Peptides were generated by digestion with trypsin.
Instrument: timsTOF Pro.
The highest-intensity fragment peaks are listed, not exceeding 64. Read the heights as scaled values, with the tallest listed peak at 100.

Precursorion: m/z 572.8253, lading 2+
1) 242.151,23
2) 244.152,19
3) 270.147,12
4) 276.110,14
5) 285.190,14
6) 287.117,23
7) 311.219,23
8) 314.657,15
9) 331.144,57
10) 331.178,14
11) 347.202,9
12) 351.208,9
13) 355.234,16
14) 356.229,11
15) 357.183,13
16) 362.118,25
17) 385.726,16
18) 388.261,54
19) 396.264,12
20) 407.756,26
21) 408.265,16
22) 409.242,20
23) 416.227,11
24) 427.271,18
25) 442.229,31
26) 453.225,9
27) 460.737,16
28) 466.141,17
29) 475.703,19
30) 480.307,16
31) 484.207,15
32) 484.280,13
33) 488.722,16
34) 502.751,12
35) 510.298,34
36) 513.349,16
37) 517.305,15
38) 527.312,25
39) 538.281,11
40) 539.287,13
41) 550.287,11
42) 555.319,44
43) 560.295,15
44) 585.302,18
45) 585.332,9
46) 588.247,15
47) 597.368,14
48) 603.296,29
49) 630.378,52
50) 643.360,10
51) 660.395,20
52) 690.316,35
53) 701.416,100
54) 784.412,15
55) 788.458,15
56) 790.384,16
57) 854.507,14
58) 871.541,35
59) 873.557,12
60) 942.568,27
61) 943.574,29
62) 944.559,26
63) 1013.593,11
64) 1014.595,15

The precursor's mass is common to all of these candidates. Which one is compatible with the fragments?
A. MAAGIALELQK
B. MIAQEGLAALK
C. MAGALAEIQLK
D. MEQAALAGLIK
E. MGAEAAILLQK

(A)

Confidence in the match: 99%
Peaks accounted for: 242.151 is internal-AGI | 331.144 is b4 | 351.208 is y6^2 | 355.234 is internal-GIAL | 388.261 is y3 | 407.756 is y7^2 | 484.280 is internal-LELQ | 517.305 is y4 | 630.378 is y5 | 701.416 is y6 | 854.507 is y8-NH3 | 871.541 is y8 | 942.568 is y9 | 943.574 is y9 M+1 | 1013.593 is y10